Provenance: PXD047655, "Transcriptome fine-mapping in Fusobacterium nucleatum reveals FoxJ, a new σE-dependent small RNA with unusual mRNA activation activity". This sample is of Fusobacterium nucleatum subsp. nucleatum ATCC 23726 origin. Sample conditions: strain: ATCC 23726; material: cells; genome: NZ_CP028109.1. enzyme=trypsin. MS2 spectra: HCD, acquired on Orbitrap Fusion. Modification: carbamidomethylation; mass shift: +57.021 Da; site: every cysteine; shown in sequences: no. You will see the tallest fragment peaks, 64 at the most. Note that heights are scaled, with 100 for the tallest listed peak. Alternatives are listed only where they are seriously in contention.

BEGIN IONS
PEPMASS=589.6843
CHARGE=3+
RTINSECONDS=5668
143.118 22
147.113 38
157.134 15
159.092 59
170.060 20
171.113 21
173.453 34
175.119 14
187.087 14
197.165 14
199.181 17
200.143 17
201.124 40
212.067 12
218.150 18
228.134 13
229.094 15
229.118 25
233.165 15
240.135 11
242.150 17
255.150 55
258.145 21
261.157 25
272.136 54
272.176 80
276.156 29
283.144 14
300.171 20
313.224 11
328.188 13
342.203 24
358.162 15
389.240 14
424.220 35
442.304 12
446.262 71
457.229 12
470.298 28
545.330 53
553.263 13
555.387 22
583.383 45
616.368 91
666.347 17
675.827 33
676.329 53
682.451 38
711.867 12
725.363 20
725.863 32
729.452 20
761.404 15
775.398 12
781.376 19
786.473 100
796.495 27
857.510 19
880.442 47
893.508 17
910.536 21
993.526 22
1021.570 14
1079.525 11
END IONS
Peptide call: KIDILVNNAGLAVGLEK
ID confidence: very strong
Mass error: +0.5 ppm
Explained intensity: 43%
Protein match: Oxidoreductase, short chain dehydrogenase/reductase family protein (sdh2, D5RB91)
Protein's organism: Fusobacterium nucleatum
Order taken from the database: K1-I4
Interpreted peaks:
786.473  y8
616.368  y6
446.262  y4
545.330  y5
583.383  b5
147.113  y1
682.451  b6
276.156  y2
470.298  b4
796.495  b7
342.203  internal-IDI
555.387  a5
910.536  b8
258.145  y2-H2O
729.452  y7
300.171  y6-NH3 2+
857.510  y9
242.150  internal-AGL
893.508  b8-NH3
1021.570  b10-NH3
389.240  y3
228.134  internal-AVG
442.304  a4